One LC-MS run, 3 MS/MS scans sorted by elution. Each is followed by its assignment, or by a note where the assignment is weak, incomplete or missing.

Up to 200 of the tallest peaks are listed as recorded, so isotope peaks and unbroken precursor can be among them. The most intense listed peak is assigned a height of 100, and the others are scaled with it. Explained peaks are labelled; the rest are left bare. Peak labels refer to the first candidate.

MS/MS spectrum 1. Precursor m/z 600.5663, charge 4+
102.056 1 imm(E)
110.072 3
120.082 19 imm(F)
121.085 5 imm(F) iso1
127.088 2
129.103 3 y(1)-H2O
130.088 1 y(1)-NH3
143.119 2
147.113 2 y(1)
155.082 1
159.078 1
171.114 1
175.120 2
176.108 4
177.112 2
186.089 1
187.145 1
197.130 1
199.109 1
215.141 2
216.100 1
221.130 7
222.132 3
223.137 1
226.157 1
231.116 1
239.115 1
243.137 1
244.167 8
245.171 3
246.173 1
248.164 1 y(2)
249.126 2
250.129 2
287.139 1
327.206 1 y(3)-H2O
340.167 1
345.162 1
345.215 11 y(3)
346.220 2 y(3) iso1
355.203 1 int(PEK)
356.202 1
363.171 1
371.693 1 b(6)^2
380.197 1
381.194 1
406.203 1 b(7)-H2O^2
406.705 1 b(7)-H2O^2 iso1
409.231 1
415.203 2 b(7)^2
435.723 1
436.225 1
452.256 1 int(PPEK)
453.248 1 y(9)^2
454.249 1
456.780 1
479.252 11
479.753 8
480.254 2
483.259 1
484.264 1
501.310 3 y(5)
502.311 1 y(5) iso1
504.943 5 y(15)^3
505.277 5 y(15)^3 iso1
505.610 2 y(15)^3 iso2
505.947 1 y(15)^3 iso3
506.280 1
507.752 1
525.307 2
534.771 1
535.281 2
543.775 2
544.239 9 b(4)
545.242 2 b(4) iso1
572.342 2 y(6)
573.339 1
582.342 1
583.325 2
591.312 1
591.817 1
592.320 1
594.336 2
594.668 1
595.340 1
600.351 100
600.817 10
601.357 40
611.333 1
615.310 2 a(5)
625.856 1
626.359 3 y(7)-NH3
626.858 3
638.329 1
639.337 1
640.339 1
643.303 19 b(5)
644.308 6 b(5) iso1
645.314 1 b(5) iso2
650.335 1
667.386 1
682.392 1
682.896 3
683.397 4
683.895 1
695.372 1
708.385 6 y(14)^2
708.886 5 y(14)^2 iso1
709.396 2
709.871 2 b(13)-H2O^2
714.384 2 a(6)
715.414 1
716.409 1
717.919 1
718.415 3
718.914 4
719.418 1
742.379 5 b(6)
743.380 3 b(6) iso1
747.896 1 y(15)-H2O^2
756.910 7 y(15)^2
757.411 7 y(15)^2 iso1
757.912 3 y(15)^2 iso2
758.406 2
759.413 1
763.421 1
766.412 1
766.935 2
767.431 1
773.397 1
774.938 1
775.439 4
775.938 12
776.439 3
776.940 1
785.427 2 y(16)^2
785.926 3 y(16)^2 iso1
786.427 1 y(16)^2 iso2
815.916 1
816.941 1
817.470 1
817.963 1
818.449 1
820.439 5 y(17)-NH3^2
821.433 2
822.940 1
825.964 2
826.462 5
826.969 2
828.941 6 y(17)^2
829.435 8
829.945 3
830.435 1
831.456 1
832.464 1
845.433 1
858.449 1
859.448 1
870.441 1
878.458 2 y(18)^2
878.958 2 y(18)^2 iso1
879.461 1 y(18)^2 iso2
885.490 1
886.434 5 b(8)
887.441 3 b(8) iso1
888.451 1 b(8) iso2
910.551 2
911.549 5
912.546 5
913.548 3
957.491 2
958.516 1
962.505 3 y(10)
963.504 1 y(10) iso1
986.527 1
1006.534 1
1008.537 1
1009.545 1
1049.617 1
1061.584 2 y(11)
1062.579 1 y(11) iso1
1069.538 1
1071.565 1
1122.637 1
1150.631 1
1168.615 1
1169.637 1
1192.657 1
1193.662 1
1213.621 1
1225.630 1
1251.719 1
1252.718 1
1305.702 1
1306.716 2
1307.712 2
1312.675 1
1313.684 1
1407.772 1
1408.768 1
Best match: REEEVVSGPPEKVGFDAAGVPTK as its M+1 isotope - confident, 98%
Share of listed intensity explained: 33%

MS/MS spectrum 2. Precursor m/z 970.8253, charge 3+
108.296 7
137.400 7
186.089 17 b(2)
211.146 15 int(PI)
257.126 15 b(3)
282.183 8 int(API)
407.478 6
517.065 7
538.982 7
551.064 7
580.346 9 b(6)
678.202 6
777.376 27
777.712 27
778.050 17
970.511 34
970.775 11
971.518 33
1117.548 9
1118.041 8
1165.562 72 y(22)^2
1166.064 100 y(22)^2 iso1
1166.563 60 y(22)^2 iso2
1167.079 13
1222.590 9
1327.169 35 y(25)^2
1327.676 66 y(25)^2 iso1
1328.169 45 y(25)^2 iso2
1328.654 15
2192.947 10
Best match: NAAPILPPAAFSAYFRPDAAFGEMAASR as its M+1 isotope - tentative, 60%

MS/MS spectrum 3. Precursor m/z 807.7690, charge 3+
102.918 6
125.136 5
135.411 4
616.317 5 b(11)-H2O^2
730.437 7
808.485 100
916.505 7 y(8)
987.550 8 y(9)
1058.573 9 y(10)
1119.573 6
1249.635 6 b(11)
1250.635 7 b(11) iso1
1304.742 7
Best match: RLVAFDMDSTLIAAEVIDELAK as its M+1 isotope - tentative, 60%

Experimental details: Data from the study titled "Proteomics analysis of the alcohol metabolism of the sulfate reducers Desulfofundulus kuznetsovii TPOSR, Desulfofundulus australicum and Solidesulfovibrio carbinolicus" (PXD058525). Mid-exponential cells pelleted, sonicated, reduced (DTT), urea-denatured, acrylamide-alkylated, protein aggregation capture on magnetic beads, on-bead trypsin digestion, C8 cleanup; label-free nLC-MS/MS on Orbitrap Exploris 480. Sample details: material: cells; genotype: wild type; treatment: electron donor: ethanol; dose: 20 mM; medium: sulfate basal medium with cobalt and vitamin B12; time: mid-exponential phase. Peptides were produced with trypsin as the protease. Fragmentation: HCD; instrument: Orbitrap Exploris 480.